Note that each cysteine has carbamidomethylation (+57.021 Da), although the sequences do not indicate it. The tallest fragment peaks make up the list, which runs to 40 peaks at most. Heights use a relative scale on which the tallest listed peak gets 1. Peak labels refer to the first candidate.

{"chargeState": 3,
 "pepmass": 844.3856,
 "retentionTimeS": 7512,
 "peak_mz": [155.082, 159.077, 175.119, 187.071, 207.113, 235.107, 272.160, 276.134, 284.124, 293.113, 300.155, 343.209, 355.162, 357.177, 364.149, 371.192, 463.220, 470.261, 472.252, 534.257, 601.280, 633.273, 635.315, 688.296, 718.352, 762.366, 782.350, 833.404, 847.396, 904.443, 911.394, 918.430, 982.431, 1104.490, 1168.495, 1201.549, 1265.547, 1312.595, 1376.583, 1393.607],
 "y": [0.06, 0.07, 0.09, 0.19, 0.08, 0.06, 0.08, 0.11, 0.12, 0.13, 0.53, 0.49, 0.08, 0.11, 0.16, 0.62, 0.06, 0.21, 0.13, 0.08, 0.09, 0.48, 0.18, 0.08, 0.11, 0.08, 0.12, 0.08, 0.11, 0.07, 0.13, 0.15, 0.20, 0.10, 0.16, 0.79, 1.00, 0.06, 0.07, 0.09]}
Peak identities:
m/z 175.12: y1 +R
m/z 343.21: y3 +PA
m/z 472.25: y4 +E
m/z 635.32: y5 +Y
m/z 782.35: y6 +M(ox)
m/z 911.39: y7 +E
m/z 982.43: y8 +A
m/z 1168.50: y10 +GE
m/z 1265.55: y11 +P
m/z 633.27: y11(2+)
m/z 1393.61: y12 +Q
m/z 187.07: b2 +DA
m/z 300.16: b3 +I
m/z 371.19: b4 +A
m/z 470.26: b5 +V
m/z 762.37: b7 +YE
m/z 833.40: b8 +A
m/z 904.44: b9 +A
m/z 718.35: y6-CH4SO
m/z 847.40: y7-CH4SO
m/z 918.43: y8-CH4SO
m/z 1104.49: y10-CH4SO
m/z 1201.55: y11-CH4SO
m/z 601.28: y11-CH4SO(2+)
m/z 1376.58: y12-NH3
m/z 688.30: y12-H2O(2+)
m/z 159.08: a2
m/z 272.16: a3
m/z 155.08: internal PG
m/z 207.11: internal SF-CO
m/z 235.11: internal SF
m/z 276.13: internal FQ
m/z 284.12: internal PGE
m/z 293.11: internal YE
m/z 355.16: internal PGEA
m/z 364.15: internal YEA
m/z 463.22: internal AVYE
Top hit: DAIAVYEAASFQPGEAEM(ox)YEPAR
P(correct): 99%
PTMs: oxidation on M18
Chemical formula: C111H163N27O39S
Precursor mass error: +1.1 ppm
Backbone bonds with an ion: 17 of 22
Observed mass: 2530.135 Da
Order not shown by the fragments: D1-A2, Y6-E7, S10-F11, G14-E15, P21-A22

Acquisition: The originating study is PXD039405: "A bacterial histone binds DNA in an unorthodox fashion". Sample conditions: organism: Bdellovibrio bacteriovorus; material: cells; extract: whole cell extract; method: Q Exactive, HCD, 120 min gradient. The digestion used trypsin. Fragment ions were generated by HCD.